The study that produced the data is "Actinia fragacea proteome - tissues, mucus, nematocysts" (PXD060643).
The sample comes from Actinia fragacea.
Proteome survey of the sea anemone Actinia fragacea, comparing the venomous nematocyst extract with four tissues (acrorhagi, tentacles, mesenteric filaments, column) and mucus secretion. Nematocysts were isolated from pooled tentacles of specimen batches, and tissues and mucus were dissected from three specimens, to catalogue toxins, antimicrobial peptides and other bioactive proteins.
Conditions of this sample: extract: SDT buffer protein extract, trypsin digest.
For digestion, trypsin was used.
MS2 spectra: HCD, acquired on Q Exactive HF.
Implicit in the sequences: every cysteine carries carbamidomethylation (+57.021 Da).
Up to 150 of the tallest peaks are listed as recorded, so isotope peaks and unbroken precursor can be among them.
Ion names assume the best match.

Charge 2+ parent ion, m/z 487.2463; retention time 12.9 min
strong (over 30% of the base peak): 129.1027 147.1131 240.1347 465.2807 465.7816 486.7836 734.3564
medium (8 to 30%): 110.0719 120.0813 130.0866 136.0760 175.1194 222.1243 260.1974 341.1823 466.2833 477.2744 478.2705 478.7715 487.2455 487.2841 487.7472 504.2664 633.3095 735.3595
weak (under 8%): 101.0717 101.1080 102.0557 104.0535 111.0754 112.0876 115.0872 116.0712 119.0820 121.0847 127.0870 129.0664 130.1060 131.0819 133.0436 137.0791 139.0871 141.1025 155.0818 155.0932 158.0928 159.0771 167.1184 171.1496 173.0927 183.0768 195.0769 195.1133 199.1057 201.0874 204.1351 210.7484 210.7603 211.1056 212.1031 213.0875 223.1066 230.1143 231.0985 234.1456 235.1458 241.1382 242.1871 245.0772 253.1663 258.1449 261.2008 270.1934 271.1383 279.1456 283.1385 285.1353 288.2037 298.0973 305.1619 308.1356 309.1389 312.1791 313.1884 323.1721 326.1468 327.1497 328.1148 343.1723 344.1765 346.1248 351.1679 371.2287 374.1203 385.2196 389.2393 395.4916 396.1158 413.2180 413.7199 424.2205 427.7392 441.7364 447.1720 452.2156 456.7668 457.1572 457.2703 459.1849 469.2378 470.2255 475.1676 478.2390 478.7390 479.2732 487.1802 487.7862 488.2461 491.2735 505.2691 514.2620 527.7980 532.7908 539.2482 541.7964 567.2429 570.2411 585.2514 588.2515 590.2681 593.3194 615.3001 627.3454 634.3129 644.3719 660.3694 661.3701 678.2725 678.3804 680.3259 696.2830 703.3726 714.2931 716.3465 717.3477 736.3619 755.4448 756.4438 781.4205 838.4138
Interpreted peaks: y1-H2O+ (129.10); y1+ (147.11); y6+ (734.36); b2+ (240.13); y1-NH3+ (130.09); y2+ (260.20); precursor++ (487.25); y5+ (633.31); y4+ (504.27); precursor++ 13C (487.75); y6+ 13C (735.36); b2-H2O+ (222.12); b3+ (341.18); y3-H2O+ (371.23); int(TEDE) (475.17); y3+ (389.24); b5+ (585.25); imm E (102.06); y6-H2O+ (716.35); precursor-H2O++ (478.24); y1-H2O+ 13C (130.11); b3-H2O+ (323.17); b4+ (470.23); precursor++ 13C2 (488.25); b5-H2O+ (567.24); b6-H2O+ (696.28); b4-H2O+ (452.22); y5+ 13C (634.31); int(TED) (346.12); imm Q (101.07); b6+ (714.29); y5-H2O+ (615.30); b2-NH3+ (223.11); precursor-H2O++ 13C (478.74); y2+ 13C (261.20); int(EDE) (374.12); b2+ 13C (241.14); y4+ 13C (505.27); y2-H2O+ (242.19); a3+ (313.19); int(TED-H2O) (328.11); y6-H2O+ 13C (717.35); imm K (101.11); y6+ 13C2 (736.36)
Top candidate: (-17.03)-QKTEDELK
P(correct): 0.99
Mods: cyclisation to pyroglutamate on the N-terminus
Chemical formula: C41H68N10O17
Calculated monoisotopic mass: 972.4764 Da
Intensity explained: 46%
Backbone bonds with an ion: 6 of 7
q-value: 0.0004
Neutral mass: 972.478 Da